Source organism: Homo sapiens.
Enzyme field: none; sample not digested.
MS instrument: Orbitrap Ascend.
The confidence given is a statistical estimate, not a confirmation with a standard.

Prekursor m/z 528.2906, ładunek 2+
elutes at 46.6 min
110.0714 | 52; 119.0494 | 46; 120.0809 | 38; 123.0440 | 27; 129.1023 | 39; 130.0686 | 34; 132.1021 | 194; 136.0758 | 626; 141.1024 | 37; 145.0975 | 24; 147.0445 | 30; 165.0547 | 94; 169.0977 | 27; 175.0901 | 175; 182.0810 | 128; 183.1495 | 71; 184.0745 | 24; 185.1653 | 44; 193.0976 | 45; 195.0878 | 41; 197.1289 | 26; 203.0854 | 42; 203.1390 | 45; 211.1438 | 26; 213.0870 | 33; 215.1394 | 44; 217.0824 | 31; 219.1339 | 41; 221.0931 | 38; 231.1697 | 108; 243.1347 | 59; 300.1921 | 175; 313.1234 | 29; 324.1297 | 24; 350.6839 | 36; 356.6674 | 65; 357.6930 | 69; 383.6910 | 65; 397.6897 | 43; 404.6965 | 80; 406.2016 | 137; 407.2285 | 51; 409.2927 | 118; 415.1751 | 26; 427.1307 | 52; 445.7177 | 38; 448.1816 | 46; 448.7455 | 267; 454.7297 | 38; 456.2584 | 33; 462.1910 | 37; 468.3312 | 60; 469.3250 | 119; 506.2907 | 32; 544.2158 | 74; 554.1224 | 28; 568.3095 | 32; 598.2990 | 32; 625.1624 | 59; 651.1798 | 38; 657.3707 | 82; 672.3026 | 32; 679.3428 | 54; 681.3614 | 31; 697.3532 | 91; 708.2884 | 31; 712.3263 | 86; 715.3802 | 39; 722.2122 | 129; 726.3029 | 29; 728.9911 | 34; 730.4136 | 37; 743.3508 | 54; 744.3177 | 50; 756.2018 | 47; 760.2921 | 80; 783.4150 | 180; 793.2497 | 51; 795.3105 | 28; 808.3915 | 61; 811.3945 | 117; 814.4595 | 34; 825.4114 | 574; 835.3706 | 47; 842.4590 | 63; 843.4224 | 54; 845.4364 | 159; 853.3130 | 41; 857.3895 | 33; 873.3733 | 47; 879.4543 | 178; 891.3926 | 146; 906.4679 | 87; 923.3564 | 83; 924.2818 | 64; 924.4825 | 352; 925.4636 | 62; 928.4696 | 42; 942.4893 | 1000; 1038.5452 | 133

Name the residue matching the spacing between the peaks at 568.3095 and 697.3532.
Between the peaks lies a gap of 129.0437, matching glutamate (E), for which the residue mass is 129.0426.

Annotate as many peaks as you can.
132.1021 [y1 +L], 231.1697 [y2 +V], 730.4136 [y6], 845.4364 [y7 +D], 942.4893 [y8 +P], 211.1438 [b2 +LP], 568.3095 [b5 +DKN], 697.3532 [b6 +E], 825.4114 [b7 +Q], 924.4825 [b8 +V], 925.4636 [y8-NH3], 679.3428 [b6-H2O], 808.3915 [b7-NH3], 404.6965 [b7-NH3 2+], 906.4679 [b8-H2O], 183.1495 [a2], 712.3263 [internal PDKNEQ]

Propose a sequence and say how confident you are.
* LPDKNEQVL	firm

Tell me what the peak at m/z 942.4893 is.
m/z 942.4893 is due to y8, that is, the last 8 residues (PDKNEQVL), charge 1+.

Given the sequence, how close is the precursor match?
We calculate m/z 528.2902, so the error is +0.7 ppm.

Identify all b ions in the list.
b2, b5, b6, b7 and b8.

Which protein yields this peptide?
DNA excision repair protein ERCC-6 (ERCC6, Q03468), residues 756 to 764.